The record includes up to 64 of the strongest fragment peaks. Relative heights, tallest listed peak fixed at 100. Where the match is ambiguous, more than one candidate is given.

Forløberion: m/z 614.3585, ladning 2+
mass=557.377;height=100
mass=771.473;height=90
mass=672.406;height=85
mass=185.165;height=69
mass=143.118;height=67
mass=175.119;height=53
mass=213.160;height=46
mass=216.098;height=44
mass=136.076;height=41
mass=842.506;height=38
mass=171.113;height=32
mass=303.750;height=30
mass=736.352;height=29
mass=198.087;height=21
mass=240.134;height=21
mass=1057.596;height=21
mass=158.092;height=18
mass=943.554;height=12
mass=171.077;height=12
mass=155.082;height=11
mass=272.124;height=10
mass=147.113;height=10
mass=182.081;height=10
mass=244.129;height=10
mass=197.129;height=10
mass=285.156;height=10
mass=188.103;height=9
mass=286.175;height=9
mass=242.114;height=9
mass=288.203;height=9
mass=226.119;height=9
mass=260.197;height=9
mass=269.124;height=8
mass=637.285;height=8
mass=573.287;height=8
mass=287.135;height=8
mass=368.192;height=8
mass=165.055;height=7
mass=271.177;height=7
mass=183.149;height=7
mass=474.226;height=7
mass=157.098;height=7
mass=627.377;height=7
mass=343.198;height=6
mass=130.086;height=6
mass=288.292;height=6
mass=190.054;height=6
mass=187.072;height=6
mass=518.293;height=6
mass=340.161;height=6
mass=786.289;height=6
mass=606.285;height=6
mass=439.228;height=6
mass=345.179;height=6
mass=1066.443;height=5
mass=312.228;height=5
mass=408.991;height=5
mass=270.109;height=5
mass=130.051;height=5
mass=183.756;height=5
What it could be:
1. AVNTAVDGVIIR (confidence 0.99)
Modified residues: none; Cleavages seen: 8 of 11; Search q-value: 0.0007; Protein match: Inter-alpha-trypsin inhibitor heavy chain H1 (ITIH1, A0A9L0S1S1); Residues: 42-53; Taxon: Equus caballus; Peptide ends: one end was not made by the enzyme; Order not shown by the fragments: A1-V2, G8-I10
Assigned peaks: 175.12 -> y1; 288.20 -> y2; 557.38 -> y5; 672.41 -> y6; 771.47 -> y7; 842.51 -> y8; 943.55 -> y9; 1057.60 -> y10; 171.11 -> b2; 285.16 -> b3; 158.09 -> y1-NH3; 271.18 -> y2-NH3; 368.19 -> b4-H2O; 439.23 -> b5-H2O; 143.12 -> a2; 157.10 -> int GV; 185.17 -> int VI-CO; 188.10 -> int NT-CO; 198.09 -> int NT-H2O; 213.16 -> int VI; 216.10 -> int NT; 269.12 -> int NTA-H2O; 272.12 -> int VDG; 287.14 -> int NTA

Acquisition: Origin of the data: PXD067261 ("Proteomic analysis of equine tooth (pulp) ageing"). Sample organism: Equus caballus. Digestion protease: trypsin. Source instrument: Q Exactive HF.